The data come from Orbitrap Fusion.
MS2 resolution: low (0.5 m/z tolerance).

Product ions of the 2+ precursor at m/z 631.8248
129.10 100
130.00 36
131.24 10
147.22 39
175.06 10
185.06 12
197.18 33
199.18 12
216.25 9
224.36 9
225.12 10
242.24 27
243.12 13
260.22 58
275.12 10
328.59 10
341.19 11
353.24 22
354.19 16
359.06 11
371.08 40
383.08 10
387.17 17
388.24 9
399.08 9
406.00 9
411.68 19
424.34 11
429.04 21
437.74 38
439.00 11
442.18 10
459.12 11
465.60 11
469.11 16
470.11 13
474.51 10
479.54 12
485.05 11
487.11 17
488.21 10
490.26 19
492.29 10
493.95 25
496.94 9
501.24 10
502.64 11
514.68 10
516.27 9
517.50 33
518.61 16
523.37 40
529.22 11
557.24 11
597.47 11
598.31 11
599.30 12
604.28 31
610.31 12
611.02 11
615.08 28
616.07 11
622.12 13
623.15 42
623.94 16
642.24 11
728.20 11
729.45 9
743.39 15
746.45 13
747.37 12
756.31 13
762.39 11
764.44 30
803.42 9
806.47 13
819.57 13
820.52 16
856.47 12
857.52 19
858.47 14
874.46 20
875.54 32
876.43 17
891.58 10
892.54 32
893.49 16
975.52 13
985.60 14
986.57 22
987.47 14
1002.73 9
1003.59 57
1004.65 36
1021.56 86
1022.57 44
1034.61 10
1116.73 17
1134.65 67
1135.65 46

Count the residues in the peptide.
10 residues in total.

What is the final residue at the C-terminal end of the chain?
K, lysine.

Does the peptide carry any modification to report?
Yes, this peptide has carbamidomethylation on C5.

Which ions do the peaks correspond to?
129.10	y1-H2O
147.22	y1
242.24	b2
260.22	y2
353.24	b3-H2O
490.26	y4
604.28	y5
623.15	p-H2O++
746.45	y6-H2O
764.44	y6
856.47	b7-H2O
874.46	b7
892.54	y7
893.49	y7 13C
1003.59	b8
1004.65	b8 13C
1021.56	y8
1022.57	y8 13C
1134.65	y9
1135.65	y9 13C

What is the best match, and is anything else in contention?
KLEQC[Carbamidomethyl]NTELK [0.90]

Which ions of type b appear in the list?
b2, b7 and b8.

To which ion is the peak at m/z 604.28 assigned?
m/z 604.28 is y5: the last 5 residues (NTELK), charge 1+.